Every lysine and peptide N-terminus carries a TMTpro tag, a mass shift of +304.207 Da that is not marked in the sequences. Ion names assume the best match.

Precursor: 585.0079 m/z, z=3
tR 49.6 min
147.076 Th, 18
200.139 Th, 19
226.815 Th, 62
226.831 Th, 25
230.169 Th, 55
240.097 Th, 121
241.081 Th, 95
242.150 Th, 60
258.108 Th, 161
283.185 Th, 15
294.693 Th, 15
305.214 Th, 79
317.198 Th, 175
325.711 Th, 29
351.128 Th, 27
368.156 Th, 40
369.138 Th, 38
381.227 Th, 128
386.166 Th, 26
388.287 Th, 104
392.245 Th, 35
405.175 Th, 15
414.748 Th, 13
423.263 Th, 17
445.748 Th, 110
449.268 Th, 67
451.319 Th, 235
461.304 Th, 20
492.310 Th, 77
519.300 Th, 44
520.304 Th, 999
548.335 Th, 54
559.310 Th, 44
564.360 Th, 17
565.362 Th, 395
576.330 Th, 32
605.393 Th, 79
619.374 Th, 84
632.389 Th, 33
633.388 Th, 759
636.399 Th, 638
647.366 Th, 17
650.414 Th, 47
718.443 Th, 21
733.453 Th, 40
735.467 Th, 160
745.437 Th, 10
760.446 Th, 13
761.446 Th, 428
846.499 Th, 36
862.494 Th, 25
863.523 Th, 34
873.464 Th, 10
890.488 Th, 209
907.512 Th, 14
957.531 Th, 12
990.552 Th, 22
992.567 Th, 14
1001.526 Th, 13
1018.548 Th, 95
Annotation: 451.319 [y1 +K] | 565.362 [y2 +N] | 283.185 [y2++] | 636.399 [y3 +A] | 735.467 [y4 +V] | 863.523 [y5 +Q] | 992.567 [y6 +E] | 392.245 [b1 +S] | 449.268 [b2 +G] | 520.304 [b3 +A] | 633.388 [b4 +L] | 761.446 [b5 +Q] | 890.488 [b6 +E] | 1018.548 [b7 +Q] | 548.335 [y2-NH3] | 619.374 [y3-NH3] | 718.443 [y4-NH3] | 846.499 [y5-NH3] | 873.464 [b6-NH3] | 1001.526 [b7-NH3] | 492.310 [a3] | 605.393 [a4] | 733.453 [a5] | 862.494 [a6] | 990.552 [a7] | 240.097 [int. QE-H2O] | 242.150 [int. LQ] | 258.108 [int. QE] | 368.156 [int. QEQ-H2O] | 386.166 [int. QEQ] | 305.214 [intact tag]
Ranking:
#1 SGALQEQVANK (near certain)
Calculated mass: 1752.0027 Da
Precursor error: -0.5 ppm
Matched intensity: 80%
Observed mass: 1752.002 Da
Order not shown by the fragments: none

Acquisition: Proteins were cut into peptides with trypsin. Instrument for these spectra: Orbitrap Fusion Lumos.